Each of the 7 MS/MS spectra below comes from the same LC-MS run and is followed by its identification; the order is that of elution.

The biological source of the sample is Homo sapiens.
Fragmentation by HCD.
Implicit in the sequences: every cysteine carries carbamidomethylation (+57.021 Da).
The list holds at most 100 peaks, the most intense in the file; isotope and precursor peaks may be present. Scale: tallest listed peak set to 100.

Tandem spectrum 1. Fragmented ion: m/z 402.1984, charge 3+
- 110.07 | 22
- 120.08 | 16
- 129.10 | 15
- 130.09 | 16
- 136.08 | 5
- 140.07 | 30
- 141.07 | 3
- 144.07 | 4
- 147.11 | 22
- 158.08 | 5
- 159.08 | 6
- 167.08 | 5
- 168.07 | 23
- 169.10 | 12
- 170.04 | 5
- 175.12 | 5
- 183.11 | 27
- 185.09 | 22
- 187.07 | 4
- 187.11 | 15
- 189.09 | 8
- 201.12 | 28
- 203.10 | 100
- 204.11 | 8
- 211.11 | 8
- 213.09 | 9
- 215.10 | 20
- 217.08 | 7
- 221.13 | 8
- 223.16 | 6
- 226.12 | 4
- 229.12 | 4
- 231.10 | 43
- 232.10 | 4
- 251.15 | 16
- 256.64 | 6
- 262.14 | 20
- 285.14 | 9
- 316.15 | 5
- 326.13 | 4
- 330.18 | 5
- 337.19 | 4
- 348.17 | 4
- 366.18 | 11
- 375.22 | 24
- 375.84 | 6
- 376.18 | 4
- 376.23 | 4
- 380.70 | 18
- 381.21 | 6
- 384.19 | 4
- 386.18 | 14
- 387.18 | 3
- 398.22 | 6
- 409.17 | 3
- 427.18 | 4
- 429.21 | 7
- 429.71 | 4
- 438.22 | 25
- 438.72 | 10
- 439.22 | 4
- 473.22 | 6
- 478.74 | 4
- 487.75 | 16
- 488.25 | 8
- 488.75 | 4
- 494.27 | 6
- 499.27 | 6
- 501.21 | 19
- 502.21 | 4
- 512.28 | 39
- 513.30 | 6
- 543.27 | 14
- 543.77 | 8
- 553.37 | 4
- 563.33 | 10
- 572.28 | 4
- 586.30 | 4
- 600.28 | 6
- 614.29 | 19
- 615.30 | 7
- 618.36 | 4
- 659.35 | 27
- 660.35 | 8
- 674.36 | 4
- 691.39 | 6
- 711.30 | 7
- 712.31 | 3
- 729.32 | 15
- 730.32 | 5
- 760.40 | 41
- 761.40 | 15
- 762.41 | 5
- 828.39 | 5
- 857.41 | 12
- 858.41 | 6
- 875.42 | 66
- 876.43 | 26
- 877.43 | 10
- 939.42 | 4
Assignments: 110.07 imm. H | 120.08 imm. F | 129.10 y1-H2O | 130.09 y1-NH3 | 147.11 y1 | 187.11 int. VD-CO | 189.09 int. DT-CO | 201.12 int. EV-CO | 203.10 a2 | 204.11 a2 13C | 211.11 int. EV-H2O | 213.09 b2-H2O | 215.10 int. VD | 217.08 int. DT | 223.16 int. HL-CO | 229.12 int. EV | 231.10 b2 | 232.10 b2 13C | 251.15 int. HL | 256.64 y4^2 | 262.14 y2 | 285.14 int. FH | 316.15 int. VDT | 330.18 y5^2 | 366.18 int. HLD | 375.22 y3 | 376.23 y3 13C | 380.70 y6^2 | 381.21 y6^2 13C | 386.18 int. TFH | 387.18 int. TFH 13C | 398.22 int. FHL | 427.18 b4-H2O | 429.21 y7-H2O^2 | 438.22 y7^2 | 438.72 y7^2 13C | 439.22 y7^2 13C2 | 478.74 y8-H2O^2 | 487.75 y8^2 | 488.25 y8^2 13C | 488.75 y8^2 13C2 | 494.27 y4-H2O | 499.27 int. TFHL | 501.21 int. DTFH | 502.21 int. DTFH 13C | 512.28 y4 | 543.27 y9-H2O^2 | 543.77 y9-H2O^2 13C | 659.35 y5 | 660.35 y5 13C | 760.40 y6 | 761.40 y6 13C | 762.41 y6 13C2 | 857.41 y7-H2O | 858.41 y7-H2O 13C | 875.42 y7 | 876.43 y7 13C | 877.43 y7 13C2
Candidate sequences:
#1 TEVDTFHLDK (0.99)
Intensity explained: 74%; Stretches of unproven order: T1-E2

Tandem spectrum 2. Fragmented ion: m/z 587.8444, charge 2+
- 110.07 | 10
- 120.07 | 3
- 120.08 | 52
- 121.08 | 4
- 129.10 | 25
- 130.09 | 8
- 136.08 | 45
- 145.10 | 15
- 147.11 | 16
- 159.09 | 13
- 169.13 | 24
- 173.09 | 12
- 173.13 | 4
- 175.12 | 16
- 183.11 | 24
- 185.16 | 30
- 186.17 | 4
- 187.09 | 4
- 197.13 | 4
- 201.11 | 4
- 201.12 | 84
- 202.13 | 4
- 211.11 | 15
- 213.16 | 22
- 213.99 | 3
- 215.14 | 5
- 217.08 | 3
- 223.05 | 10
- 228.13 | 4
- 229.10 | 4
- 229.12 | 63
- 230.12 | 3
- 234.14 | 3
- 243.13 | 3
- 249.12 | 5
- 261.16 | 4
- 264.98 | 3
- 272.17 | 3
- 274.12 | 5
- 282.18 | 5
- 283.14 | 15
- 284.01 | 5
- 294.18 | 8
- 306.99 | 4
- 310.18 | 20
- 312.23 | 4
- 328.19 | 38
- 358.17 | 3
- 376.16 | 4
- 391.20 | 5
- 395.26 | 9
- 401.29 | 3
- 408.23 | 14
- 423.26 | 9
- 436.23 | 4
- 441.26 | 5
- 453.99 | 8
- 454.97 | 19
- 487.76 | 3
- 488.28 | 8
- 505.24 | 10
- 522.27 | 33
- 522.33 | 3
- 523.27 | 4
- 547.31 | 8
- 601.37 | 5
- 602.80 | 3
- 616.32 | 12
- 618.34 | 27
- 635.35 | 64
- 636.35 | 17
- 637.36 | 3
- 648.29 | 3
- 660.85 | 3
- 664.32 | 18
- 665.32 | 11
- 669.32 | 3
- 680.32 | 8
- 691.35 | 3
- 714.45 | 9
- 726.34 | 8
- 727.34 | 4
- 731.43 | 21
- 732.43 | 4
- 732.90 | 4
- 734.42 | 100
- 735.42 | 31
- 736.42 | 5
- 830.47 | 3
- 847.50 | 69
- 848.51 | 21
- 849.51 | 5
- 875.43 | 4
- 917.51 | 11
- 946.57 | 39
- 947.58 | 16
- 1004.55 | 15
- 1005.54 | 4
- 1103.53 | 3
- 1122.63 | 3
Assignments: 120.08 imm. F | 121.08 imm. F 13C | 129.10 y1-H2O | 130.09 y1-NH3 | 147.11 y1 | 185.16 int. VI-CO | 186.17 int. VI-CO 13C | 201.12 a2 | 202.13 a2 13C | 211.11 b2-H2O | 213.16 int. VI | 228.13 int. LN | 229.12 b2 | 230.12 b2 13C | 294.18 y2 | 310.18 b3-H2O | 312.23 int. VVI | 328.19 b3 | 376.16 int. NNF | 391.20 y3-NH3 | 408.23 y3 | 423.26 b4-H2O | 505.24 y4-NH3 | 522.27 y4 | 522.33 b5-H2O | 523.27 y4 13C | 635.35 y5 | 636.35 y5 13C | 637.36 y5 13C2 | 734.42 y6 | 735.42 y6 13C | 736.42 y6 13C2 | 847.50 y7 | 848.51 y7 13C | 849.51 y7 13C2 | 946.57 y8 | 947.58 y8 13C
Candidate sequences:
#1 EVVIVLNNFK (0.99)
Intensity explained: 62%; Stretches of unproven order: E1-V2

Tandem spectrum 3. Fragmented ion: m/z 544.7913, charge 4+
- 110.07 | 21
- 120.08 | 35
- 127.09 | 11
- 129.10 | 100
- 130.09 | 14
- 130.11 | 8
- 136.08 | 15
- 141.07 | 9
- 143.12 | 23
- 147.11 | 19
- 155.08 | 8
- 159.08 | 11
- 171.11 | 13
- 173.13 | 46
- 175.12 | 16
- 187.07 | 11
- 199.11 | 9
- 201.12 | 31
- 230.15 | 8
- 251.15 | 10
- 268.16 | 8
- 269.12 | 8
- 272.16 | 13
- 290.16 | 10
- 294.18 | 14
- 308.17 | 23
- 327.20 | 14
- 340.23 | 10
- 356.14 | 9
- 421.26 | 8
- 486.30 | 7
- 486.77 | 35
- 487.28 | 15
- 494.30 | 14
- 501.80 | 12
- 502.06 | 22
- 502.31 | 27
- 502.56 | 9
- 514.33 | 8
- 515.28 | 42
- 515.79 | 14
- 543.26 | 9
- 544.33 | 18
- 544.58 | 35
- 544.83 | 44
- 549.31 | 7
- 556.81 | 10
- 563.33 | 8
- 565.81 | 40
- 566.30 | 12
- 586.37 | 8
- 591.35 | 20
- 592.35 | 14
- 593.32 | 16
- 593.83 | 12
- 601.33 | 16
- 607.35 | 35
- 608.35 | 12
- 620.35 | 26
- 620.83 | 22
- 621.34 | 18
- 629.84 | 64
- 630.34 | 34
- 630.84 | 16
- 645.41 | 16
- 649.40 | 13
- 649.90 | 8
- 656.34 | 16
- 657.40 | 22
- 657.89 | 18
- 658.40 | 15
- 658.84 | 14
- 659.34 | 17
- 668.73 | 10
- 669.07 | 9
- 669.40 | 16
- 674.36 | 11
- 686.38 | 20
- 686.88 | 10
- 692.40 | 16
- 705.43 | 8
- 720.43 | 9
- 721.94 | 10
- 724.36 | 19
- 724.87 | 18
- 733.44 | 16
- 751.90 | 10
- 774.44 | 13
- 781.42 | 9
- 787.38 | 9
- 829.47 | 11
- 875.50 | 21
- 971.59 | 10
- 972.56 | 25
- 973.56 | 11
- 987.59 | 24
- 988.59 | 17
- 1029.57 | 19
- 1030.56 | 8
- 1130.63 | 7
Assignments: 173.13 a2 | 175.12 y1 | 201.12 b2 | 272.16 b3 | 486.77 y8^2 | 487.28 y8^2 13C | 515.28 y9^2 | 556.81 y10-H2O^2 | 565.81 y10^2 | 601.33 y11^2 | 620.83 y12-H2O^2 | 629.84 y12^2 | 630.34 y12^2 13C | 630.84 y12^2 13C2 | 645.41 y5 | 656.34 b7-H2O | 659.34 y19^3 | 674.36 b7 | 686.38 y13^2 | 686.88 y13^2 13C | 751.90 y14^2 | 774.44 y6 | 787.38 b8-H2O | 875.50 y7 | 972.56 y8 | 973.56 y8 13C | 1029.57 y9 | 1030.56 y9 13C | 1130.63 y10
Candidate sequences:
#1 SLAMTGLMLGATGPTETQIKR (0.99)
Intensity explained: 35%; Stretches of unproven order: S1-L2, M4-L7, T17-K20

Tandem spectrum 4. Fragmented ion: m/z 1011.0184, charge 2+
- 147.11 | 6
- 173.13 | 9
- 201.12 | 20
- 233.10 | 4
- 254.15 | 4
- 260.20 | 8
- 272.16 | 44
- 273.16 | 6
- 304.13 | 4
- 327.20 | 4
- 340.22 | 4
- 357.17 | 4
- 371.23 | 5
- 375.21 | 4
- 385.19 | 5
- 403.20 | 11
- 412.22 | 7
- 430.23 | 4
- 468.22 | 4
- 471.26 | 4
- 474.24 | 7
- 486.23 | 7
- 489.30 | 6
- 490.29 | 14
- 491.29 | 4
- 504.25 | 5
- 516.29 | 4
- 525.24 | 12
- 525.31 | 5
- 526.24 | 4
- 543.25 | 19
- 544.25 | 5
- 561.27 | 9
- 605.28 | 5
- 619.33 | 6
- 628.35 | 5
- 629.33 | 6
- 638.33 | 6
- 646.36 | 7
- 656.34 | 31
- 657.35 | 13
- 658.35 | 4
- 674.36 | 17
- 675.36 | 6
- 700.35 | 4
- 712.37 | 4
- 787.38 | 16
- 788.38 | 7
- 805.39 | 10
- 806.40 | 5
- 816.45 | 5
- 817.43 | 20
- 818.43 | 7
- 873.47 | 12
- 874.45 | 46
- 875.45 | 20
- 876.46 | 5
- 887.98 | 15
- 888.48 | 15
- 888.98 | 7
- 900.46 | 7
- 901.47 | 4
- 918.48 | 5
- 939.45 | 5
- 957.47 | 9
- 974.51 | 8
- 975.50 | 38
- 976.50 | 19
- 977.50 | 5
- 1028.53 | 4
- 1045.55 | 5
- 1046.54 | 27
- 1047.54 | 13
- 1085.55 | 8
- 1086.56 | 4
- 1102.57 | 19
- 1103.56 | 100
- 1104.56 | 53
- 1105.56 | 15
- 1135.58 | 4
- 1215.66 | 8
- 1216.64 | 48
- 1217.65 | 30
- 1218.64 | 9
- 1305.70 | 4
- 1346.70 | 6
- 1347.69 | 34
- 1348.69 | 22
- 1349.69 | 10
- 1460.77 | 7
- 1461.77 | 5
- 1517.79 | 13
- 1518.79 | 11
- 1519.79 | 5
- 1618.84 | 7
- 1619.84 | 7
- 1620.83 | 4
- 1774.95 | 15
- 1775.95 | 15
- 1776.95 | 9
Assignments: 147.11 y1 | 173.13 a2 | 201.12 b2 | 233.10 int. MT | 254.15 b3-H2O | 260.20 y2 | 272.16 b3 | 273.16 b3 13C | 304.13 int. AMT | 371.23 y3-H2O | 375.21 a4 | 385.19 b4-H2O | 403.20 b4 | 486.23 b5-H2O | 490.29 y4 | 491.29 y4 13C | 504.25 b5 | 561.27 b6 | 619.33 y5 | 646.36 a7 | 656.34 b7-H2O | 657.35 b7-H2O 13C | 658.35 b7-H2O 13C2 | 674.36 b7 | 675.36 b7 13C | 787.38 b8-H2O | 788.38 b8-H2O 13C | 805.39 b8 | 806.40 b8 13C | 817.43 y7 | 818.43 y7 13C | 874.45 y8 | 875.45 y8 13C | 876.46 y8 13C2 | 900.46 b9-H2O | 901.47 b9-H2O 13C | 918.48 b9 | 975.50 b10 | 976.50 b10 13C | 977.50 b10 13C2 | 1028.53 b11-H2O | 1046.54 b11 | 1047.54 b11 13C | 1085.55 y11-H2O | 1086.56 y11-H2O 13C | 1103.56 y11 | 1104.56 y11 13C | 1105.56 y11 13C2 | 1216.64 y12 | 1217.65 y12 13C | 1218.64 y12 13C2 | 1347.69 y13 | 1348.69 y13 13C | 1349.69 y13 13C2 | 1460.77 y14 | 1461.77 y14 13C | 1517.79 y15 | 1518.79 y15 13C | 1519.79 y15 13C2 | 1618.84 y16 | 1619.84 y16 13C | 1620.83 y16 13C2
Candidate sequences:
#1 SLAMTGLMLGATGPTETQ(+0.98)IK (0.99)
Intensity explained: 76%; Stretches of unproven order: S1-L2, P14-T15, T17-Q18

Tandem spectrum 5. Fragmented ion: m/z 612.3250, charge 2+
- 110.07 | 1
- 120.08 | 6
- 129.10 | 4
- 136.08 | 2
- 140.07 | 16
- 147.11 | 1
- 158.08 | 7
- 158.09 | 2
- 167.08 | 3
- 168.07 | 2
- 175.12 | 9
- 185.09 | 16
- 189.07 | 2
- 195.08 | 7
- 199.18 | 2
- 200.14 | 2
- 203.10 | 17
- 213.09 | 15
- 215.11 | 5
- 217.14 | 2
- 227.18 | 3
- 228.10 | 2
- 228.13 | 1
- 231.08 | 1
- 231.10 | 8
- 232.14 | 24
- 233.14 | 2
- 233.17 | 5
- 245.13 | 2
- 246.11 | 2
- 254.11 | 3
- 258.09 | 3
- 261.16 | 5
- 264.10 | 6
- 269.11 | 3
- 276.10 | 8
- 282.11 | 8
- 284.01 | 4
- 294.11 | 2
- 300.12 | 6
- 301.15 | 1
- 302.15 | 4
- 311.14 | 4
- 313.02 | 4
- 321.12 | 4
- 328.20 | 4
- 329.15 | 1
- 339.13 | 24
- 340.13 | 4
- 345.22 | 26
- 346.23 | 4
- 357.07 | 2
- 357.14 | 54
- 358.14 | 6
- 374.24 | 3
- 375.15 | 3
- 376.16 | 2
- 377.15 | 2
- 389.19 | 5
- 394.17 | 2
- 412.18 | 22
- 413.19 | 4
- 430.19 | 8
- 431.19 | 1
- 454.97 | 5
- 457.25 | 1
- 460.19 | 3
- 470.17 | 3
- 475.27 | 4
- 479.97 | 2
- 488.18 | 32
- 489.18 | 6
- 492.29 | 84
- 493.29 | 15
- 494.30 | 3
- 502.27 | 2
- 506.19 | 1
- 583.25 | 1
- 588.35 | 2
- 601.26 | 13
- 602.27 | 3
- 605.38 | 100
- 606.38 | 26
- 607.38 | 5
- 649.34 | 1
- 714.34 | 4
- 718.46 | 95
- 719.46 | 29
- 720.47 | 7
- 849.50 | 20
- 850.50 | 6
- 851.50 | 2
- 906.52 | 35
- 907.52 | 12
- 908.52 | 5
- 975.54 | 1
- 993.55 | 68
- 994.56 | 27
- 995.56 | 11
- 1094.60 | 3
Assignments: 120.08 imm. F | 158.09 y1-NH3 | 175.12 y1 | 189.07 int. GM | 199.18 int. LL-CO | 203.10 a2 | 213.09 b2-H2O | 215.11 y2-NH3 | 217.14 int. ML-CO | 227.18 int. LL | 228.10 int. TSG-H2O | 231.10 b2 | 232.14 y2 | 233.14 y2 13C | 233.17 int. LF-CO | 245.13 int. ML | 246.11 int. TSG | 258.09 int. SGM-H2O | 261.16 int. LF | 276.10 int. SGM | 300.12 b3-H2O | 302.15 int. GML | 328.20 y3-NH3 | 345.22 y3 | 346.23 y3 13C | 357.14 b4-H2O | 358.14 b4-H2O 13C | 374.24 int. LLF | 375.15 b4 | 377.15 int. TSGM | 389.19 int. SGML | 475.27 y4-NH3 | 488.18 b5-H2O | 489.18 b5-H2O 13C | 492.29 y4 | 493.29 y4 13C | 494.30 y4 13C2 | 506.19 b5 | 588.35 y5-NH3 | 601.26 b6-H2O | 602.27 b6-H2O 13C | 605.38 y5 | 606.38 y5 13C | 607.38 y5 13C2 | 714.34 b7-H2O | 718.46 y6 | 719.46 y6 13C | 720.47 y6 13C2 | 849.50 y7 | 850.50 y7 13C | 906.52 y8 | 907.52 y8 13C | 908.52 y8 13C2 | 975.54 y9-H2O | 993.55 y9 | 994.56 y9 13C | 995.56 y9 13C2 | 1094.60 y10
Candidate sequences:
#1 ETSGMLLFLGR (0.99)
Intensity explained: 81%; Stretches of unproven order: none

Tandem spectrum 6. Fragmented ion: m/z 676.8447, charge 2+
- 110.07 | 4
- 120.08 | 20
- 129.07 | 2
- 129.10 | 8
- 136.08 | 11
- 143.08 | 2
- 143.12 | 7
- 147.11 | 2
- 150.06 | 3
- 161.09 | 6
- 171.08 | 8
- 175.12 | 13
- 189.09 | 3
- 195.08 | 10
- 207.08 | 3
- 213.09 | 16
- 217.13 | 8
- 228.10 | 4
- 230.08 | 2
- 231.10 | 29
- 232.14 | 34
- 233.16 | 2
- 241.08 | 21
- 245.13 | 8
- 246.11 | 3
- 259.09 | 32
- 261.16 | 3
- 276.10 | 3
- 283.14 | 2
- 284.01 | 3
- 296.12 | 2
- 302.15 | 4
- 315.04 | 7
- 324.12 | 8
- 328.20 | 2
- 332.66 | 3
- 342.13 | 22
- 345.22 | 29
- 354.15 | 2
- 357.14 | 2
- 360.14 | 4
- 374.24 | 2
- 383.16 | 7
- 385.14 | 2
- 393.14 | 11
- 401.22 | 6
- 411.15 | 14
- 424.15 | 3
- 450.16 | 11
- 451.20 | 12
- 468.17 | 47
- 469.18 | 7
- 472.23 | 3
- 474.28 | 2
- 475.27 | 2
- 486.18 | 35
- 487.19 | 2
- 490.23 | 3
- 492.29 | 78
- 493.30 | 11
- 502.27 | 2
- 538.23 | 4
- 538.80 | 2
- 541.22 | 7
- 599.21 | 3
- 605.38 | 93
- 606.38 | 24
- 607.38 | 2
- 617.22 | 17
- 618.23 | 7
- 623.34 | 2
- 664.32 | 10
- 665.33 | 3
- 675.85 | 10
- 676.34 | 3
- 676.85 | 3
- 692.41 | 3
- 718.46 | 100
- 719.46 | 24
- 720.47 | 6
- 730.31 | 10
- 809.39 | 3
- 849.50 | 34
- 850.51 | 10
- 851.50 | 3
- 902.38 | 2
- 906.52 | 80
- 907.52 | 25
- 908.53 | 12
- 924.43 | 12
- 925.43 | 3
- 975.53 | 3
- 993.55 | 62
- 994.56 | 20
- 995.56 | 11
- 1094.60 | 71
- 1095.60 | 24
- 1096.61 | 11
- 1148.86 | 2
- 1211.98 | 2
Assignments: 120.08 imm. F | 161.09 int. TS-CO | 171.08 int. TS-H2O | 175.12 y1 | 189.09 int. TS | 228.10 int. TSG-H2O | 231.10 a2 | 232.14 y2 | 233.16 int. LF-CO | 241.08 b2-H2O | 245.13 int. ML | 246.11 int. TSG | 259.09 b2 | 261.16 int. LF | 276.10 int. SGM | 302.15 int. GML | 328.20 y3-NH3 | 342.13 b3-H2O | 345.22 y3 | 360.14 b3 | 374.24 int. LLF | 475.27 y4-NH3 | 486.18 b5-H2O | 487.19 b5-H2O 13C | 492.29 y4 | 493.30 y4 13C | 538.80 y10-H2O^2 | 605.38 y5 | 606.38 y5 13C | 607.38 y5 13C2 | 617.22 b6-H2O | 618.23 b6-H2O 13C | 676.85 precursor^2 | 718.46 y6 | 719.46 y6 13C | 720.47 y6 13C2 | 730.31 b7-H2O | 849.50 y7 | 850.51 y7 13C | 906.52 y8 | 907.52 y8 13C | 908.53 y8 13C2 | 993.55 y9 | 994.56 y9 13C | 995.56 y9 13C2 | 1094.60 y10 | 1095.60 y10 13C | 1096.61 y10 13C2
Candidate sequences:
#1 EETSGMLLFLGR (0.99)
Intensity explained: 77%; Stretches of unproven order: none

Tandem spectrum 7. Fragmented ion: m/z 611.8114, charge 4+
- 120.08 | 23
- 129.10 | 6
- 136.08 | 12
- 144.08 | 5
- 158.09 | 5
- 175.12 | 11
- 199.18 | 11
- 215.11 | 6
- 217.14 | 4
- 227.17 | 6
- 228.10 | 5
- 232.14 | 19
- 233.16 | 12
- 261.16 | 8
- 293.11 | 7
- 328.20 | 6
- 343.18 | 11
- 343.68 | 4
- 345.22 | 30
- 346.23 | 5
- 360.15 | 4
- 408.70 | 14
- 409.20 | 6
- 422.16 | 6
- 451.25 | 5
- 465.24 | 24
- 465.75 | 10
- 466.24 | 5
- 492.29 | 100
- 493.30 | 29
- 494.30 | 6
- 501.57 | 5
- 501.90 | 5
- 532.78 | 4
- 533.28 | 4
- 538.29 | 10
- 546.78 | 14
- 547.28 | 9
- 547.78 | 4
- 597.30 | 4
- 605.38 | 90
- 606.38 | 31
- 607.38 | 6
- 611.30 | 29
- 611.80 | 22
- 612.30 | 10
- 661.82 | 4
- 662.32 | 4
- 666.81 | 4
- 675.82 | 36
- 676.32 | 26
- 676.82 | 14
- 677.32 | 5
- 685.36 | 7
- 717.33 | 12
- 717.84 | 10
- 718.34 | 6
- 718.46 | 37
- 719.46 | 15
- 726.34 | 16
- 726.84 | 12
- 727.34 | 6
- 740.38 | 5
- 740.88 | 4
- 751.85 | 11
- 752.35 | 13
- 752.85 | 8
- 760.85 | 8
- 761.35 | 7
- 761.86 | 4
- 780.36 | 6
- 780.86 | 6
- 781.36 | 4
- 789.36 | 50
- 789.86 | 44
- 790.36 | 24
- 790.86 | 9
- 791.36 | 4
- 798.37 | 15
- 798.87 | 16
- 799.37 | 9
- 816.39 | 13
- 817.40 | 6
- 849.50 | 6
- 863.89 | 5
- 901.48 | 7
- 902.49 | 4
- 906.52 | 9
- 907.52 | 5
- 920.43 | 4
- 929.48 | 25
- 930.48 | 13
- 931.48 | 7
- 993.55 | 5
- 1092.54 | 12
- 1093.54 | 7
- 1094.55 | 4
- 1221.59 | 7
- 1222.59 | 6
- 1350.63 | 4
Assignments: 120.08 imm. F | 136.08 imm. Y | 158.09 y1-NH3 | 175.12 y1 | 199.18 int. LL-CO | 215.11 y2-NH3 | 227.17 int. LL | 232.14 y2 | 233.16 int. LF-CO | 261.16 int. LF | 293.11 int. YE | 328.20 y3-NH3 | 343.18 b5^2 | 343.68 b5^2 13C | 345.22 y3 | 346.23 y3 13C | 408.70 b6^2 | 409.20 b6^2 13C | 422.16 int. YEE | 465.24 b7^2 | 465.75 b7^2 13C | 466.24 b7^2 13C2 | 492.29 y4 | 493.30 y4 13C | 494.30 y4 13C2 | 538.29 b4 | 546.78 b8^2 | 547.28 b8^2 13C | 547.78 b8^2 13C2 | 605.38 y5 | 606.38 y5 13C | 607.38 y5 13C2 | 666.81 b10-H2O^2 | 675.82 b10^2 | 676.32 b10^2 13C | 676.82 b10^2 13C2 | 677.32 b10^2 13C3 | 685.36 b5 | 717.33 b11-H2O^2 | 717.84 b11-H2O^2 13C | 718.34 b11-H2O^2 13C2 | 718.46 y6 | 719.46 y6 13C | 726.34 b11^2 | 726.84 b11^2 13C | 727.34 b11^2 13C2 | 760.85 b12-H2O^2 | 761.35 b12-H2O^2 13C | 761.86 b12-H2O^2 13C2 | 789.36 b13-H2O^2 | 789.86 b13-H2O^2 13C | 790.36 b13-H2O^2 13C2 | 790.86 b13-H2O^2 13C3 | 798.37 b13^2 | 798.87 b13^2 13C | 799.37 b13^2 13C2 | 816.39 b6 | 817.40 b6 13C | 849.50 y7 | 863.89 b14^2 | 901.48 a7 | 902.49 a7 13C | 906.52 y8 | 907.52 y8 13C | 920.43 b15^2 | 929.48 b7 | 930.48 b7 13C | 931.48 b7 13C2 | 993.55 y9 | 1092.54 b8 | 1093.54 b8 13C | 1094.55 b8 13C2 | 1221.59 b9 | 1222.59 b9 13C | 1350.63 b10
Candidate sequences:
#1 RPFHFMIYEETSGMLLFLGR (0.99)
Intensity explained: 86%; Stretches of unproven order: R1-H4